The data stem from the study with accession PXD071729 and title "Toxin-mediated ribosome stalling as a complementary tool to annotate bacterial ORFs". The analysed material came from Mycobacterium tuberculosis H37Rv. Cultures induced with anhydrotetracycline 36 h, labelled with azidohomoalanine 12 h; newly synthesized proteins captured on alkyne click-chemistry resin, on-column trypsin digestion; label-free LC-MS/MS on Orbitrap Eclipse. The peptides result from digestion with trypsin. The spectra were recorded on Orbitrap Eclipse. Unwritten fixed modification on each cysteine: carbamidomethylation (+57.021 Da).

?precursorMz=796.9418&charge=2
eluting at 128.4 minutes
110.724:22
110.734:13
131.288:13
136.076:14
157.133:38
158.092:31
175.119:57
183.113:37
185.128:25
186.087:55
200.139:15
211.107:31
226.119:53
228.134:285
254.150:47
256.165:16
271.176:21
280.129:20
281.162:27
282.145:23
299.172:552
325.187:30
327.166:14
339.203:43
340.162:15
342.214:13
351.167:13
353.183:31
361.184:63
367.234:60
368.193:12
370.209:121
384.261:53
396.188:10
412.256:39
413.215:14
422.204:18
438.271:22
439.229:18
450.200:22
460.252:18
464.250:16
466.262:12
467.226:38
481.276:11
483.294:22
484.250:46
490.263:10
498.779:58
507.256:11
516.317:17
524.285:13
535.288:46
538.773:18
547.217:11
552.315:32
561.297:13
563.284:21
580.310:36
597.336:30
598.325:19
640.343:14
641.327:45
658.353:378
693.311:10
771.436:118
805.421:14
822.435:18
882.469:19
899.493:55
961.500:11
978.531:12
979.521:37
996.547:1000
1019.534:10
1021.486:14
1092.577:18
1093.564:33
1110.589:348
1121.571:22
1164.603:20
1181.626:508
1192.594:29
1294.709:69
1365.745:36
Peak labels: y1 +R (175.119), y3 +GE (361.184), y4 +V (460.252), y5 +T (561.297), y6 +P (658.353), y7 +L (771.436), y8 +Q (899.493), y9 +P (996.547), y9++ (498.779), y10 +N (1110.589), y11 +A (1181.626), y12 +I (1294.709), y13 +A (1365.745), b2 +IN (228.134), b3 +A (299.172), b4 +I (412.256), b5 +A (483.294), b6 +N (597.336), y1-NH3 (158.092), y6-H2O (640.343), y6-NH3 (641.327), y8-NH3 (882.469), y9-H2O (978.531), y9-NH3 (979.521), y9-NH3++ (490.263), y10-H2O (1092.577), y10-NH3 (1093.564), y11-NH3 (1164.603), b2-NH3 (211.107), b3-H2O (281.162), b3-NH3 (282.145), b5-NH3 (466.262), b6-NH3 (580.310), b8-NH3 (805.421), a2 (200.139), a3 (271.176), a4 (384.261), internal AI-CO (157.133), internal AI (185.128), internal NA (186.087), internal PQ (226.119), internal AIA (256.165), internal PQL (339.203), internal NPQ (340.162), internal NAIA (370.209)
Likeliest peptide: INAIANPQLPTVGER [0.99]
Monoisotopic mass: 1591.8682 Da; Precursor mass error: +0.5 ppm; Matched intensity: 84%; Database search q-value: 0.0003; Source protein: Polyribonucleotide nucleotidyltransferase (pnp, P9WI57); Taxon: Mycobacterium tuberculosis